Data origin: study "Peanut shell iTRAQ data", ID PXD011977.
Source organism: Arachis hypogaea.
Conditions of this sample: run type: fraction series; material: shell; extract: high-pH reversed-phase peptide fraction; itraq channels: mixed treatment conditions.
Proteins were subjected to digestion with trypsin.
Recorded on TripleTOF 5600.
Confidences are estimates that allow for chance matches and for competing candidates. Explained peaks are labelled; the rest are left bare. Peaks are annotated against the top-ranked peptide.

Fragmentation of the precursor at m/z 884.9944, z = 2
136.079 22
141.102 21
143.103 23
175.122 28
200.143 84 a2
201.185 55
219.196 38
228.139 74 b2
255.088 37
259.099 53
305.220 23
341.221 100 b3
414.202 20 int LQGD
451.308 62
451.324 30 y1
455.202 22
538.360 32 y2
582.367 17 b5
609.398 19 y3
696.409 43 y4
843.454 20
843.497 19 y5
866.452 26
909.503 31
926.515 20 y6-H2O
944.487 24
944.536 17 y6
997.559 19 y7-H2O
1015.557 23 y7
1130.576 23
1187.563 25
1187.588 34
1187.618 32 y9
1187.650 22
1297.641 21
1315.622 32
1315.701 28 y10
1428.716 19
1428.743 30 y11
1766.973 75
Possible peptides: {"NLILQGDATFSASK(itraq8)": "99%"}
Mods: an iTRAQ 8-plex tag on K14
Formula: C71[13C]7H129N20[15N]O25
Calculated mass: 1767.9674 Da
Precursor mass error: +3.9 ppm
Matched intensity: 45%
Bond coverage: 11 of 13
Observed mass: 1767.974 Da
Order not shown by the fragments: N1-L2, G6-D7